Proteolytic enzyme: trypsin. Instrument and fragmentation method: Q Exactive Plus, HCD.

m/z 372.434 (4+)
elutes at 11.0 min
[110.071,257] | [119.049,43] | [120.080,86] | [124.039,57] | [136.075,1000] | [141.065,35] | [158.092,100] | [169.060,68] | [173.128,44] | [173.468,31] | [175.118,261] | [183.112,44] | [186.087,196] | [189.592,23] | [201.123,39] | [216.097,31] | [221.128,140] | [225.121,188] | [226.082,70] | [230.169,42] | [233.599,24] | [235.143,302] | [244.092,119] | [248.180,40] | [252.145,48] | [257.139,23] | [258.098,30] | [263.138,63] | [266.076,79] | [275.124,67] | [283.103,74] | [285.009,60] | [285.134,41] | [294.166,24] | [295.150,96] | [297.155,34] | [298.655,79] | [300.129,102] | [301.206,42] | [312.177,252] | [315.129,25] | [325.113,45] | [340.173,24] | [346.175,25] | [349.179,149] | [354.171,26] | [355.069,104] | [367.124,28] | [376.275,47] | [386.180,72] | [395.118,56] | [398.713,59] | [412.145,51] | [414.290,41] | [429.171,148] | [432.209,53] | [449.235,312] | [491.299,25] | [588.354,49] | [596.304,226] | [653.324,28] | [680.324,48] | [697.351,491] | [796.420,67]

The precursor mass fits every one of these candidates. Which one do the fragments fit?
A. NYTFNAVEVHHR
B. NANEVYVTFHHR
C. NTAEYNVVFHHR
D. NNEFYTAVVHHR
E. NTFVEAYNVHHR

Select B (NANEVYVTFHHR). The b and y ions that match come to 4 for A, 13 for B, 7 for C, 4 for D and 5 for E.

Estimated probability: 99%
Ion assignments: 175.118 [y1], 312.177 [y2], 449.235 [y3], 225.121 [y3(2+)], 596.304 [y4], 298.655 [y4(2+)], 697.351 [y5], 349.179 [y5(2+)], 796.420 [y6], 398.713 [y6(2+)], 186.087 [b2], 300.129 [b3], 429.171 [b4], 294.166 [y2-H2O], 295.150 [y2-NH3], 432.209 [y3-NH3], 680.324 [y5-NH3], 340.173 [y5-H2O(2+)], 169.060 [b2-NH3], 283.103 [b3-NH3], 412.145 [b4-NH3], 158.092 [a2], 173.128 [internal VT-CO], 183.112 [internal VT-H2O], 201.123 [internal VT], 216.097 [internal NE-CO], 226.082 [internal NE-H2O], 235.143 [internal VY-CO], 244.092 [internal NE], 257.139 [internal FH-CO], 263.138 [internal VY], 275.124 [internal HH], 285.134 [internal FH], 315.129 [internal ANE], 386.180 [internal TFH], 110.071 [imm(H)], 120.080 [imm(F)], 136.075 [imm(Y)]